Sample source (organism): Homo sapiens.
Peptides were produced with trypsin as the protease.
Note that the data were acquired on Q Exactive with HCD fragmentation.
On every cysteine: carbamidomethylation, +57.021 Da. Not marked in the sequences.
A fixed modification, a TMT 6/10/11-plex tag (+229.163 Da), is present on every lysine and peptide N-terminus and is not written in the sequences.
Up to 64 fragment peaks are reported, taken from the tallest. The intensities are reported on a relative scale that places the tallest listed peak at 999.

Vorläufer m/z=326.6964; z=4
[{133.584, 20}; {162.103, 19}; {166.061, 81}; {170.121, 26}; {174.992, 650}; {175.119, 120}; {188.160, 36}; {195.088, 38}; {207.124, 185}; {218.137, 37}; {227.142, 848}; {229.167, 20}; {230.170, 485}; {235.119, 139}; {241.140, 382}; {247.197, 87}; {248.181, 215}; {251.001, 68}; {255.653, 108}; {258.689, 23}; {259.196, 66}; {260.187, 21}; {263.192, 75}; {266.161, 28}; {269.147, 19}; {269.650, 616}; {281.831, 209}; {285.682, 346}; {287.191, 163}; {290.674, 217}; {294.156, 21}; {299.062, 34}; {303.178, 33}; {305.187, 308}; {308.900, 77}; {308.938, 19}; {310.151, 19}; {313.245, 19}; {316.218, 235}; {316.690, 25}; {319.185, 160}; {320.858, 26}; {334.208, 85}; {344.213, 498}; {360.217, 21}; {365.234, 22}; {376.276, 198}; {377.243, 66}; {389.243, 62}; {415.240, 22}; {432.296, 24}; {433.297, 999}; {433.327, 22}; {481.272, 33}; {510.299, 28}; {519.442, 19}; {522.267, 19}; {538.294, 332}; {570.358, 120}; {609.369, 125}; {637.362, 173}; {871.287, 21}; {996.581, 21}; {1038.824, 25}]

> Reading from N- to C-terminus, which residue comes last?
Lysine (K).

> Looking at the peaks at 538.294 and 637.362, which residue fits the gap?
gap=99.068; residue=valine (V); residue mass=99.068

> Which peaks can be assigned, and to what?
y2 = 433.297; b4^2+ = 269.650; b2 = 344.213; tag ion = 230.170; b3^2+ = 241.140; y3^2+ = 285.682; b4 = 538.294; a2 = 316.218; y1 = 376.276; internal-PH-CO = 207.124; b5 = 637.362; b1 = 287.191; b5^2+ = 319.185; internal-PH = 235.119; a5 = 609.369; y3 = 570.358; y4^2+ = 334.208; a1 = 259.196; internal-GH = 195.088; b3 = 481.272; a4 = 510.299; y7^3+ = 320.858; internal-HGV = 294.156

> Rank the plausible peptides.
GGHGVPHGK
Probability: 99%
Alternatives: none

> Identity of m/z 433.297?
The peak at m/z 433.297 belongs to y2, i.e. the last 2 residues (GK), charge 1+.

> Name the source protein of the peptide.
Centrosomal protein of 170 kDa (CEP170, Q5SW79), residues 432 to 440.

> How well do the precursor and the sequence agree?
The expected m/z is 326.6963, making the error +0.2 ppm.